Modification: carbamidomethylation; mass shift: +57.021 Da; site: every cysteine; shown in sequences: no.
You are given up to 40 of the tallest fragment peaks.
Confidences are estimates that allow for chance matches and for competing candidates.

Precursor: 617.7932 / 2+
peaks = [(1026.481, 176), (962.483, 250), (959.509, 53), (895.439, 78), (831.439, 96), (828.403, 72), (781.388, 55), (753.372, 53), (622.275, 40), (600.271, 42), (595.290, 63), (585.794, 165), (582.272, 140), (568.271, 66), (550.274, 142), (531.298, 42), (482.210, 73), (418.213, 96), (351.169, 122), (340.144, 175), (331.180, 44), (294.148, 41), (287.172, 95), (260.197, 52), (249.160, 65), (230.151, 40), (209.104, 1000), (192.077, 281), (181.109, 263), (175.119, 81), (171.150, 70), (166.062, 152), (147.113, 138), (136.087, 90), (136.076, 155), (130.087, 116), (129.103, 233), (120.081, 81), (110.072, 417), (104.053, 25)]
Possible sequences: {"AHMNSVLMGM[Oxidation]K": "very strong, 98%"}
Modified residues: oxidation on M10; Calculated monoisotopic mass: 1233.5668 Da; Explained intensity: 76%; Bond coverage: 9 of 10; Source protein: Charged multivesicular body protein 3 (CHMP3, Q9Y3E7); Species: Homo sapiens
Ion assignments:
mz,ion
147.113,y1
294.148,y2
351.169,y3
482.210,y4
595.290,y5
781.388,y7
895.439,y8
1026.481,y9
582.272,y10++
209.104,b2
340.144,b3
753.372,b7
129.103,y1-H2O
130.087,y1-NH3
230.151,y2-CH4SO
287.172,y3-CH4SO
418.213,y4-CH4SO
531.298,y5-CH4SO
831.439,y8-CH4SO
962.483,y9-CH4SO
550.274,y10-CH4SO++
622.275,b6-H2O
181.109,a2
585.794,prec-CH4SO++
104.053,immonium M
110.072,immonium H

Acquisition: Sample origin: Homo sapiens. Conditions of this sample: material: cells; extract: HLA class I bound peptides (immunoprecipitation); fraction: SCX fraction 3. Fragmentation mode: HCD.